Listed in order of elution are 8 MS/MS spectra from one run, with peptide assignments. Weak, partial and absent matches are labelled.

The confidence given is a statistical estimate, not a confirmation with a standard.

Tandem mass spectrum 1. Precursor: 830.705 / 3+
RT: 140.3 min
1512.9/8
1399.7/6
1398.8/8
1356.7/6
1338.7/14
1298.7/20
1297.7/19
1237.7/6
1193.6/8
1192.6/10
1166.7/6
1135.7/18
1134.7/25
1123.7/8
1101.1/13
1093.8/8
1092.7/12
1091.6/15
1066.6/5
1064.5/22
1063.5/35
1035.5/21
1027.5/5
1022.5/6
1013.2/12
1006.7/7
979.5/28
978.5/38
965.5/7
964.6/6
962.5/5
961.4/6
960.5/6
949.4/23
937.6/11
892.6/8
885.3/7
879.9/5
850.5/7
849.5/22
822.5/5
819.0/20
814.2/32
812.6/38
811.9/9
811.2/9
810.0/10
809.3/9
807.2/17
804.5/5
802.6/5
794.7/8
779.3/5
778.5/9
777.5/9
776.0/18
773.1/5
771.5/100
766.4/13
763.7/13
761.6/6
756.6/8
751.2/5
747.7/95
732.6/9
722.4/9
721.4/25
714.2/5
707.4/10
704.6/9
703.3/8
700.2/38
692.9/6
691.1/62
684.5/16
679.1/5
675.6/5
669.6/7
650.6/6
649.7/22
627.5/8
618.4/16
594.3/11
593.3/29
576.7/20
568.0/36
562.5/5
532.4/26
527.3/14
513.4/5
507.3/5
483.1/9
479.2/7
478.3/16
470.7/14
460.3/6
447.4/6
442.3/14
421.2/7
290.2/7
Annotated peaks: y(2) +DR (290.2), y(3) +M (421.2), y(4) +G (478.3), y(5) +D (593.3), y(6) +Q (721.4), y(7) +Q (849.5), y(8) +E (978.5), y(9) +L (1091.6), y(10) +T (1192.6), y(13)++ +VAY (763.7), b(4) (618.4), b(6) +C(cam)W (964.6), b(7) +V (1063.5), b(7)++ (532.4), b(8) +A (1134.7), b(8)++ (568.0), b(9) +Y (1297.7), b(9)++ (649.7), b(10) +T (1398.8), b(10)++ (700.2), b(11)++ +L (756.6), b(15)++ (1006.7), y(4)-H2O (460.3), y(6)-H2O (703.3), y(8)-H2O (960.5), b(10)-H2O++ (691.1), b(11)-H2O++ (747.7), y(4) isotope (479.2), y(5) isotope (594.3), y(6) isotope (722.4), y(7) isotope (850.5), y(8) isotope (979.5), b(7) isotope (1064.5), y(9) isotope (1092.7), b(8) isotope (1135.7), y(10) isotope (1193.6), b(10) isotope (1399.7)
Sequence: (tmt)-DSEGC(cam)WVAYTLEQQDGMDR at M+1 (confidence 95%)
Measured neutral mass: 2489.093 Da (M+1 peak)

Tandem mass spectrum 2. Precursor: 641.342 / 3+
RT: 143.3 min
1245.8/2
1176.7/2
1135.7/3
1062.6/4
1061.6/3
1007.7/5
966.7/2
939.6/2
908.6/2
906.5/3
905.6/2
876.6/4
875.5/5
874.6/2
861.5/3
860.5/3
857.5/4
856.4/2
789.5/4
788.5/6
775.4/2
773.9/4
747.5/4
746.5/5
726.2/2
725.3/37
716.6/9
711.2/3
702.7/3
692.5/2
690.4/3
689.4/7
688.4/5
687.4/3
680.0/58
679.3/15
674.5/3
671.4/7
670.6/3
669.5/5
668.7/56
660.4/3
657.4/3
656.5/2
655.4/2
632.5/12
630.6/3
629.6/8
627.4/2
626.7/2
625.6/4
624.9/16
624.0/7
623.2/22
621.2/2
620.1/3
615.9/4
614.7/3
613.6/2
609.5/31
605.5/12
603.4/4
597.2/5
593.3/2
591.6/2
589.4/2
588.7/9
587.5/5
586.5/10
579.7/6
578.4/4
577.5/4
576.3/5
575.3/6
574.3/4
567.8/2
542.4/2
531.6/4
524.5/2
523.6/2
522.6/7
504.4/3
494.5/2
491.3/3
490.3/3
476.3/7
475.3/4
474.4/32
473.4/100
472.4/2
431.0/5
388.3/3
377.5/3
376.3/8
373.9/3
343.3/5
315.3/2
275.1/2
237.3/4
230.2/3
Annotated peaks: y(1) +K(tmt) (376.3), y(2) +P (473.4), y(3) +L (586.5), y(4) +C(cam) (746.5), y(8)++ (624.9), b(2) +(tmt)-EM (490.3), b(3) +L (603.4), b(4) +A (674.5), b(5) +N (788.5), b(6) +S (875.5), b(7) +W (1061.6), b(8) +N(deam) (1176.7), b(8)++ (588.7), b(9)++ +C(cam) (668.7), b(10)++ +L (725.3), b(10)-H2O++ (716.6), y(2) isotope (474.4), b(5) isotope (789.5)
Sequence: (tmt)-EMLANSWN(deam)C(cam)LPK(tmt) (confidence 60%); else (tmt)-EMLANSWNC(cam)LPK(tmt) at M+1 (confidence 25%)
Measured neutral mass: 1921.004 Da

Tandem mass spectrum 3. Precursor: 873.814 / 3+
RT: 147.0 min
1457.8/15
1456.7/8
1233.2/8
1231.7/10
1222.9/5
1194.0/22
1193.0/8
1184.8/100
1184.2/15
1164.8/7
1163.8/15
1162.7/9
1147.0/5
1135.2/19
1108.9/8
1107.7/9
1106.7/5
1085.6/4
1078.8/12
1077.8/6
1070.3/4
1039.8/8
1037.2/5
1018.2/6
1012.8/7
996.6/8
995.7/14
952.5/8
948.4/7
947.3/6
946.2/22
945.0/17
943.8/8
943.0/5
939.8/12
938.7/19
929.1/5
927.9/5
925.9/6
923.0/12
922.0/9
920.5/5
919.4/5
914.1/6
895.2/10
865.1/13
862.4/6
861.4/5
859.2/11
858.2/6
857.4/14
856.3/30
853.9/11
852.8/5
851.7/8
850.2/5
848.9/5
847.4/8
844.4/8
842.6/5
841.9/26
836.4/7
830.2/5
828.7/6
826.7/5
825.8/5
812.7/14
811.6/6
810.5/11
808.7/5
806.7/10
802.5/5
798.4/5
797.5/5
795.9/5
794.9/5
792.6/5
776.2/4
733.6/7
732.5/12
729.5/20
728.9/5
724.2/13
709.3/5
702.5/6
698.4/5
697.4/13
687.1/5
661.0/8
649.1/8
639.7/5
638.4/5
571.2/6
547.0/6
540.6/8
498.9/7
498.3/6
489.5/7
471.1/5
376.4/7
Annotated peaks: y(7) (732.5), y(11) (1231.7), y(14) +PAG (1456.7), y(17)++ +GPA (841.9), b(5) (697.4), b(6) +L (810.5), b(7) +Q (938.7), b(8) +G (995.7), b(10) +PA (1163.8), b(22)++ (1184.2), a(2) (376.4), b(5) isotope (698.4), y(7) isotope (733.6), b(6) isotope (811.6), b(7) isotope (939.8), b(8) isotope (996.6), b(10) isotope (1164.8)
Sequence: (tmt)-SSPPVLQGPAPAGFSQHPGLLVPH (confidence 90%)
Measured neutral mass: 2618.420 Da

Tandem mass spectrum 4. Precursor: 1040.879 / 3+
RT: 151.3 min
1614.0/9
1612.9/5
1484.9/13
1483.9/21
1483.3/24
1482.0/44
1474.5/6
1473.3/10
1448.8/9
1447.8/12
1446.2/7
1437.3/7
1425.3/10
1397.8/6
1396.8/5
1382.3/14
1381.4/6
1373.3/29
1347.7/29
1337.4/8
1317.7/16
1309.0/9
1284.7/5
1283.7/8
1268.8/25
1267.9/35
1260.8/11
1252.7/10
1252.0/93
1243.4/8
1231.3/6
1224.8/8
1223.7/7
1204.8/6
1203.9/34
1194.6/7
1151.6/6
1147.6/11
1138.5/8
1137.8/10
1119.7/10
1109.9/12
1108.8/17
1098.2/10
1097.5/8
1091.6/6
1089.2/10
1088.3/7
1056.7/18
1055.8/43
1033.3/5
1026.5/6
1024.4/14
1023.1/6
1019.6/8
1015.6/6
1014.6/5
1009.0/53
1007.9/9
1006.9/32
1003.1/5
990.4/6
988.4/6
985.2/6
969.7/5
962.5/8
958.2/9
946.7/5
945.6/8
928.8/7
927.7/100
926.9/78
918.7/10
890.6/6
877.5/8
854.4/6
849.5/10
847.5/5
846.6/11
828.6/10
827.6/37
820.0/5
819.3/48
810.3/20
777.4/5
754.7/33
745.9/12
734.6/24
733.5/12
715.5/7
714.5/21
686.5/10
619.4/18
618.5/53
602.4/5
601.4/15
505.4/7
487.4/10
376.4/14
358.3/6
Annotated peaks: y(1) +K(tmt) (376.4), y(2) +E (505.4), y(3) +L (618.5), y(4) +D (733.5), y(5) +I (846.6), y(6) +V (945.6), y(7) +Y (1108.8), y(8) +D (1223.7), y(11)++ +EQ(deam)R (819.3), y(13)++ +TD (927.7), y(14)++ +D (985.2), y(16)++ +EP (1098.2), y(17)++ +V (1147.6), y(18)++ +L (1203.9), y(19)++ +I (1260.8), y(20)++ +N (1317.7), y(21)++ +E (1382.3), b(2) +(tmt)-QE (487.4), b(3) +N (601.4), b(4) +I (714.5), b(5) +L (827.6), b(7) +VE (1055.8), b(9) +PD (1267.9), b(11) +TD (1483.9), b(12) +E (1612.9), b(15)++ +Q(deam)RD (1006.9), b(17)++ +YV (1138.5), y(13)-H2O++ (918.7), a(4) (686.5), b(19)++ or y(19)-H2O++ (1252.0), b(20)++ or y(20)-H2O++ (1309.0), b(21)++ or y(21)-H2O++ (1373.3), b(3) isotope (602.4), y(3) isotope (619.4), b(5) isotope (828.6), y(5) isotope (847.5), y(6) isotope (946.7), b(7) isotope (1056.7), y(7) isotope (1109.9), b(9) isotope (1268.8), b(11) isotope (1484.9)
Sequence: (tmt)-QENILVEPDTDEQ(deam)RDYVIDLEK(tmt) (confidence 90%)
Measured neutral mass: 3119.615 Da

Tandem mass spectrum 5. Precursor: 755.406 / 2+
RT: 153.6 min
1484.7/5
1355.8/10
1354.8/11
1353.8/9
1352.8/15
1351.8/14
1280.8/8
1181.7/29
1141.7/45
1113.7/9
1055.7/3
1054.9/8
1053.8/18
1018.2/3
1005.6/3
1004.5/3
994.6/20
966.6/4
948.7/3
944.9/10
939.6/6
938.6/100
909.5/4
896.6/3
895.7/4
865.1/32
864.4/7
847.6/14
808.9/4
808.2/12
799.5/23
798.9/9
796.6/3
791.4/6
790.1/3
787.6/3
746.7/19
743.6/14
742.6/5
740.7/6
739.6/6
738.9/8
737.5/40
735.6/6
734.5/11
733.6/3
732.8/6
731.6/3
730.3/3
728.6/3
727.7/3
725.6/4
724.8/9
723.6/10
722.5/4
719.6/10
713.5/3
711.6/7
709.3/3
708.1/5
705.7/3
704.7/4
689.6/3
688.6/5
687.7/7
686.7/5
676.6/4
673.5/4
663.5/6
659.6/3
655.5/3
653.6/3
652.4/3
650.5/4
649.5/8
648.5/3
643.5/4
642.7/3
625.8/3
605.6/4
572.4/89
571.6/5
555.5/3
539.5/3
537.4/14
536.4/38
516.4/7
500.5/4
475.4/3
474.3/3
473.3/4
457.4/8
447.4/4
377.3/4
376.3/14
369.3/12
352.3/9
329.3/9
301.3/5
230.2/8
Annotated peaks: y(3) +PPR (369.3), y(4) +F (516.4), y(5) +F (663.5), y(7) +FQ (938.6), y(8) +D (1053.8), y(9) +Q (1181.7), b(1) +(tmt)-V (329.3), b(2) +Q (457.4), b(3) +D (572.4), b(4) +F (719.6), b(5) +Q (847.6), b(6) +F (994.6), b(7) +F (1141.7), y(3)-NH3 (352.3), b(3)-NH3 (555.5), a(1) (301.3), a(6) (966.6), a(7) (1113.7), p-H2O++ (746.7), y(7) isotope (939.6), y(8) isotope (1054.9)
Sequence: (tmt)-VQDFQFFPPR (confidence 99%)
Measured neutral mass: 1508.797 Da

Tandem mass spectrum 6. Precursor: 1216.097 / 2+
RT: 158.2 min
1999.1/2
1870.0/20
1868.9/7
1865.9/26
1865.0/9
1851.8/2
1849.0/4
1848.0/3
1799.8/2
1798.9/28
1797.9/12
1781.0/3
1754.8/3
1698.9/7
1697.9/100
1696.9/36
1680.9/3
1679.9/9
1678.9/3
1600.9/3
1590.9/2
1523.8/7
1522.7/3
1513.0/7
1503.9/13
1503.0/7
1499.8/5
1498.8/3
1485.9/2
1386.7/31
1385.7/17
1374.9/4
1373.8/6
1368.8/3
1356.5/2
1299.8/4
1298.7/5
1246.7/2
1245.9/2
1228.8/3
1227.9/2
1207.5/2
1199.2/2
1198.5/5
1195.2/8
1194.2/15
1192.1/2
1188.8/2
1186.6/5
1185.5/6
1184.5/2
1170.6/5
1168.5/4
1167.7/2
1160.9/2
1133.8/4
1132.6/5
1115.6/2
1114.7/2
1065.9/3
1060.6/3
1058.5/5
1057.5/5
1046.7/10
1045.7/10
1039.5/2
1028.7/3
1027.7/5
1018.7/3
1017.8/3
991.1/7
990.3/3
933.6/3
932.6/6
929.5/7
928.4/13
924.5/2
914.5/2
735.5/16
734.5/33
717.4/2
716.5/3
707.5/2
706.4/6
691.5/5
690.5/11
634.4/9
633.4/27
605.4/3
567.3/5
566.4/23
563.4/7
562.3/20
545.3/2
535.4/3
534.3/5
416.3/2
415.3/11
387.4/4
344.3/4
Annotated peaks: y(4) (566.4), y(7) +SC(cam)D (928.4), y(8) +E (1057.5), y(9) +Q (1185.5), y(10) +L (1298.7), y(11) +S (1385.7), y(12) +I (1498.8), y(14) +PT (1696.9), y(15) +T (1797.9), y(16) +A (1868.9), b(1) +(tmt)-N (344.3), b(2) +A (415.3), b(3) +F (562.3), b(4) +A (633.4), b(5) +T (734.5), b(7) +PT (932.6), b(8) +I (1045.7), b(9) +S (1132.6), b(10) +L (1245.9), b(11) +Q (1373.8), b(12) +E (1503.0), b(15) +SC(cam)D (1865.0), y(8)-H2O (1039.5), y(9)-NH3 (1168.5), y(14)-H2O (1678.9), y(14)-NH3 (1679.9), y(16)-NH3 (1851.8), b(3)-NH3 (545.3), b(5)-H2O (716.5), b(7)-H2O (914.5), b(8)-H2O (1027.7), b(9)-H2O (1114.7), b(10)-H2O (1227.9), b(10)-NH3 (1228.8), b(12)-NH3 (1485.9), b(15)-NH3 (1848.0), a(2) (387.4), a(3) (534.3), a(4) (605.4), a(5) (706.4), a(8) (1017.8), b(2) isotope (416.3), b(3) isotope (563.4), y(4) isotope (567.3), b(4) isotope (634.4), b(5) isotope (735.5), y(7) isotope (929.5), b(7) isotope (933.6), y(9) isotope (1186.6), y(10) isotope (1299.8), b(11) isotope (1374.9), y(14)-NH3 isotope (1680.9), b(15)-NH3 isotope (1849.0)
Sequence: (tmt)-NAFATPTISLQESC(cam)DYLDR at M+1 (confidence 99%)
Measured neutral mass: 2430.179 Da (M+1 peak)

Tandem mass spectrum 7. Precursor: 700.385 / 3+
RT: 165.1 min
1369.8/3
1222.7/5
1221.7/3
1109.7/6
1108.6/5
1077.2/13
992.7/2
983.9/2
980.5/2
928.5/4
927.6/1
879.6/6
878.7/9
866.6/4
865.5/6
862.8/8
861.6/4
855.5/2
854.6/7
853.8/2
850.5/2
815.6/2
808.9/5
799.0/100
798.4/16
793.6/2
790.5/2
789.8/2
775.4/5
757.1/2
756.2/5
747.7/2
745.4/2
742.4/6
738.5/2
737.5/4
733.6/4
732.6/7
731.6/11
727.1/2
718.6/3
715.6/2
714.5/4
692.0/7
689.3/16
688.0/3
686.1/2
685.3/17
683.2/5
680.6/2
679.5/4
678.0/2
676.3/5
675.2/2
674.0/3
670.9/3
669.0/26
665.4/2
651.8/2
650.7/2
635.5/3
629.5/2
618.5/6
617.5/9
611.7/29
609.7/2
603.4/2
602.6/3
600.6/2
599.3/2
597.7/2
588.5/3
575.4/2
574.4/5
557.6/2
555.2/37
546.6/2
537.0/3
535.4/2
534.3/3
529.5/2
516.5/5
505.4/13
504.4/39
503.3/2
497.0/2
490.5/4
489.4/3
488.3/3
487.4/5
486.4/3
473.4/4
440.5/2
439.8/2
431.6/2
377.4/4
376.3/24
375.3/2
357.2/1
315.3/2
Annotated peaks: y(1) +K(tmt) (376.3), y(2) +Q (504.4), y(3) +L (617.5), y(4) +N (731.6), y(5) +F (878.7), b(4) (574.4), b(5) +Y (737.5), b(6) +Q (865.5), b(7)++ +N (490.5), b(8) +E (1108.6), b(8)++ (555.2), b(9) +L (1221.7), b(9)++ (611.7), b(10)++ +F (685.3), b(12)++ +NL (798.4), b(13)++ +Q (862.8), y(2)-H2O (486.4), y(2)-NH3 (487.4), y(4)-NH3 (714.5), y(5)-NH3 (861.6), y(1) isotope (377.4), y(2) isotope (505.4), b(4) isotope (575.4), y(4)-NH3 isotope (715.6), b(5) isotope (738.5), b(6) isotope (866.6), y(5) isotope (879.6)
Sequence: (tmt)-AAAMYQNELFNLQK(tmt) (confidence 99%)
Measured neutral mass: 2098.133 Da

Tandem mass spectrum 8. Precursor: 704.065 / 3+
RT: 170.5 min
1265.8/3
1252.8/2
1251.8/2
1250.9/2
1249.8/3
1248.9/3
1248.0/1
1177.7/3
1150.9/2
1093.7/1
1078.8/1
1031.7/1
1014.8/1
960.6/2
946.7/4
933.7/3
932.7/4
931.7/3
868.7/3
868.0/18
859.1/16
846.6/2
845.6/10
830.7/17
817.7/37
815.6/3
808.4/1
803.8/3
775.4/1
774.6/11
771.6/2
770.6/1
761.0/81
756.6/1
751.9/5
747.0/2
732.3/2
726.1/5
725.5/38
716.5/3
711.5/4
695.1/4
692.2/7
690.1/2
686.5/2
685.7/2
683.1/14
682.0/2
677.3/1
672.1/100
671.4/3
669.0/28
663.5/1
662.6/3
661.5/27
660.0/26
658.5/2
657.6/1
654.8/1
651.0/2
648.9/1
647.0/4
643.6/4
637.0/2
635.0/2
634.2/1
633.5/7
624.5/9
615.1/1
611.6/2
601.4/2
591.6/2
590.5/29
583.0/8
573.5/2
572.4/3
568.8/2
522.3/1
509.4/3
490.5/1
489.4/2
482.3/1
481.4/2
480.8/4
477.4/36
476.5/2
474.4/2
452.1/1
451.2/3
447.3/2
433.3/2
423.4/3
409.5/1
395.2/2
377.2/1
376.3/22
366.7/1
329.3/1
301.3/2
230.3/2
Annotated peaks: y(1) +K(tmt) (376.3), y(2) +T (477.4), y(3) +L (590.5), y(4) +A (661.5), y(5) +L (774.6), y(6) +A (845.6), y(7) +T (946.7), b(3) +(tmt)-YAH (601.4), b(4) +M (732.3), b(6)++ +IN(deam) (480.8), b(7)++ +G (509.4), b(8)++ +F (583.0), b(10)++ +TA (669.0), b(11)++ +L (725.5), b(12)++ +A (761.0), b(13)++ +L (817.7), b(14)++ +T (868.0), y(3)-H2O (572.4), y(4)-H2O (643.6), b(10)-H2O++ (660.0), b(11)-H2O++ (716.5), b(12)-H2O++ (751.9), b(14)-H2O++ (859.1), b(9)-H2O++ or y(10)-H2O++ (624.5), y(1) isotope (377.2), y(3)-H2O isotope (573.5), y(3) isotope (591.6), y(4) isotope (662.6), y(5) isotope (775.4), y(6) isotope (846.6)
Sequence: (tmt)-YAHMIN(deam)GFTALALTK(tmt) (confidence 90%)
Measured neutral mass: 2109.173 Da

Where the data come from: The sample was taken from Homo sapiens. Conditions of this sample: run type: fraction series; strain: Jurkat; material: cells; health: T-cell acute lymphoblastic leukemia cell line; time: 4 hours; tmt channels: vehicle (DMSO) x3, ALV1 1 µM, ALV2 1 µM; fraction: 18. Proteolysis was carried out with trypsin. Note that the data were acquired on Orbitrap Fusion Lumos with CID fragmentation. Fragment tolerance: 0.5 m/z.